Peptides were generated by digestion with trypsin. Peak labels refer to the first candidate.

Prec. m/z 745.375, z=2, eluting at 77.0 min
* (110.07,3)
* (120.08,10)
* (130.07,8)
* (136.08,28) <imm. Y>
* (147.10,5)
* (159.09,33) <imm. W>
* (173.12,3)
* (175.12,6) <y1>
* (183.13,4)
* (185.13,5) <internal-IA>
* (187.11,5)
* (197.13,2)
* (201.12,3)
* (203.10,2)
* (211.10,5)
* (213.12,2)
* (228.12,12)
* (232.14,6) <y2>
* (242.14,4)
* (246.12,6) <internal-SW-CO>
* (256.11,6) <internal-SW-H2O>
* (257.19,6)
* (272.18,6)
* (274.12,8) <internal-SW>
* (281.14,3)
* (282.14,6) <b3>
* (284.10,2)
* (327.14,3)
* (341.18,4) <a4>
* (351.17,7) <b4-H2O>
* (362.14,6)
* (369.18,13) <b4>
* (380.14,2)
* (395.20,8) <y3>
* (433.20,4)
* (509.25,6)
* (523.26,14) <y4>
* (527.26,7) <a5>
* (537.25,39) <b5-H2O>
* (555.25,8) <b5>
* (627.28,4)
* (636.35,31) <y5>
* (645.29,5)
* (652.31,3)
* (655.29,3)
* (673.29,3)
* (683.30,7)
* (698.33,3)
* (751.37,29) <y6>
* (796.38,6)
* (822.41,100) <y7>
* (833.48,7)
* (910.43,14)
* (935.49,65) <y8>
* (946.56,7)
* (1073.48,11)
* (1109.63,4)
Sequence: [Gln->pyro-Glu]-QVASWIADIQYGR (very strong, 99%)
Chemical formula: C68H100N18O20; Matched intensity: 70%; Bonds covered: 10 of 12
Likely co-fragmented peptide: DTYYILMESLIK (2+, m/z 744.89): b3 380.14, y7 833.48, y8 946.56, y9 1109.63